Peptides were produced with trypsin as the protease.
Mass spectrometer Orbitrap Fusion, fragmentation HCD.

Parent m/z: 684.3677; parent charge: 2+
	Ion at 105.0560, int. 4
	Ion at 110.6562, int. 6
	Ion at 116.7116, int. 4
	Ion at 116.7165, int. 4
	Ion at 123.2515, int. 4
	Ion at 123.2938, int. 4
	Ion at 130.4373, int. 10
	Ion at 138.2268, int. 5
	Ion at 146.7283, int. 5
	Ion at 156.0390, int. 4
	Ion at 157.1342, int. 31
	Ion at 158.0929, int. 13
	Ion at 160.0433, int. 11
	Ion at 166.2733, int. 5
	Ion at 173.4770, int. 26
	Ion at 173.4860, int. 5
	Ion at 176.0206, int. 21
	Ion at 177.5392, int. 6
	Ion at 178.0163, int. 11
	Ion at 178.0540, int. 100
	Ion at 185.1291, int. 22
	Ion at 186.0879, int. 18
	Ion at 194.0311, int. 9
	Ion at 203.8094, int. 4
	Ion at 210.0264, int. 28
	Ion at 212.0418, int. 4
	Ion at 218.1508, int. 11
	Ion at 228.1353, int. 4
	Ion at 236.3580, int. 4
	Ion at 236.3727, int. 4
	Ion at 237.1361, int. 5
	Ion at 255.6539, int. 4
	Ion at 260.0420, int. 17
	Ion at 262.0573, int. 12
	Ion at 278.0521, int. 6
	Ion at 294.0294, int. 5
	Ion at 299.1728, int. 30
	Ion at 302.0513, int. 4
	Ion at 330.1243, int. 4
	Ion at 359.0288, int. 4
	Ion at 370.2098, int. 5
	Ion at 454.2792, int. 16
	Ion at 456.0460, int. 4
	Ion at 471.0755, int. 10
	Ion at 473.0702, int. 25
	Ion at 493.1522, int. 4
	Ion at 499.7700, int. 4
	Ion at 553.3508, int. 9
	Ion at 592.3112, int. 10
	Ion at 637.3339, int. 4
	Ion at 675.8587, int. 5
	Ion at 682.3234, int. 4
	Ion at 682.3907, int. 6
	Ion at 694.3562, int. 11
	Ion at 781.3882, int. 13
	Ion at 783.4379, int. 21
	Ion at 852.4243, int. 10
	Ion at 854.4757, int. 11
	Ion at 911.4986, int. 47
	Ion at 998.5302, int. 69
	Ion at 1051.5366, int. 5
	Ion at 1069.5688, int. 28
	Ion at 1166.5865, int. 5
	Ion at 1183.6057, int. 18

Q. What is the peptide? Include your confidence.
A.
* ALNASGATEVHVAK: 99%

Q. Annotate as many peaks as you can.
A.
m/z 157.1342: a2+
m/z 158.0929: int. NA-CO
m/z 185.1291: b2+
m/z 186.0879: int. NA
m/z 218.1508: y2+
m/z 228.1353: int. LN
m/z 237.1361: int. VH
m/z 299.1728: b3+
m/z 370.2098: b4+
m/z 454.2792: y4+
m/z 499.7700: y10++
m/z 553.3508: y5+
m/z 592.3112: y12++
m/z 675.8587: prec-NH3++
m/z 682.3907: y6+
m/z 783.4379: y7+
m/z 854.4757: y8+
m/z 911.4986: y9+
m/z 998.5302: y10+
m/z 1069.5688: y11+
m/z 1166.5865: y12-NH3+
m/z 1183.6057: y12+

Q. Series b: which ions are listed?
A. b2, b3 and b4.

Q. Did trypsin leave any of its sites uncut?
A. No.

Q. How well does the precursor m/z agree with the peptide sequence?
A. The theoretical value, m/z 684.3675, yields a relative error of +0.3 ppm.

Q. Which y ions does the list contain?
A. y2, y4, y5, y6, y7, y8, y9, y10, y11 and y12.